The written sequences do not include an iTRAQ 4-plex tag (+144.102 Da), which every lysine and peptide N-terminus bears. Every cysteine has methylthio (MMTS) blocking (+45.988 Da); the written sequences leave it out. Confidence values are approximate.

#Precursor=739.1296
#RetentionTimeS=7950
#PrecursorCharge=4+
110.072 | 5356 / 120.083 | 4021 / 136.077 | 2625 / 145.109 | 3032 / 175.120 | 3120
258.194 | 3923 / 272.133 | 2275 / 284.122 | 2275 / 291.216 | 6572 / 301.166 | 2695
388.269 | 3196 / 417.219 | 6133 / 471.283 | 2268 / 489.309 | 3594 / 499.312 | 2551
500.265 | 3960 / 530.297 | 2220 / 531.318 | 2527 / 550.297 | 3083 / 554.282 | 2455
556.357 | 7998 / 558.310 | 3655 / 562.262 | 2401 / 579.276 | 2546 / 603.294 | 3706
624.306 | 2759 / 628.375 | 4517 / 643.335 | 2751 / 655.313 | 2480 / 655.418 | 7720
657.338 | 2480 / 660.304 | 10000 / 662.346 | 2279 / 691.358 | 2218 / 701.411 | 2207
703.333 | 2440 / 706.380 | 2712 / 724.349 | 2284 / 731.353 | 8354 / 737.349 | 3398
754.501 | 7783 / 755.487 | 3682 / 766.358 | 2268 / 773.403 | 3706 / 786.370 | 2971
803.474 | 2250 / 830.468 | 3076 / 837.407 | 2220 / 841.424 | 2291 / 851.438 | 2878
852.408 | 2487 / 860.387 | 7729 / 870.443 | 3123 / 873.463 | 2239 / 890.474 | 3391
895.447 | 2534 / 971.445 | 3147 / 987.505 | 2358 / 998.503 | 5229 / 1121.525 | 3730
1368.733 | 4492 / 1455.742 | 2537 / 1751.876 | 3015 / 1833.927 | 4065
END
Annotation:
| m/z | ion |
|---|---|
| 110.072 | immonium H |
| 120.083 | immonium F |
| 145.109 | whole tag |
| 175.120 | y(1) |
| 258.194 | b(1) |
| 272.133 | y(2)-NH3 |
| 417.219 | y(4) |
| 556.357 | b(4) |
| 603.294 | y(6) |
| 655.418 | b(5) |
| 660.304 | y(7) |
| 731.353 | y(8) |
| 754.501 | b(6) |
| 860.387 | y(9) |
| 1368.733 | b(12) |
Match: LLQGVVLEDGEAHFVTLQEAGGEGANR
Conf.: 90%
Chemical formula: C125[13C]3H205N36[15N]O43
Precursor mass error: -5.8 ppm
Intensity explained: 37%
Bonds covered: 11 of 26
Measured neutral mass: 2952.489 Da

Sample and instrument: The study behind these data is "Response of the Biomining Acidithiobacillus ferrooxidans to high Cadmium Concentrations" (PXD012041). Organism: Acidithiobacillus ferrooxidans ATCC 53993. The sample: strain: ATCC 53993; material: cells; itraq mix: control (114), adapted to 100 mM CdSO4 (115), 60 min shock in 75 mM CdSO4 (116). The peptides come from proteins digested with trypsin. Data were collected on TripleTOF 5600.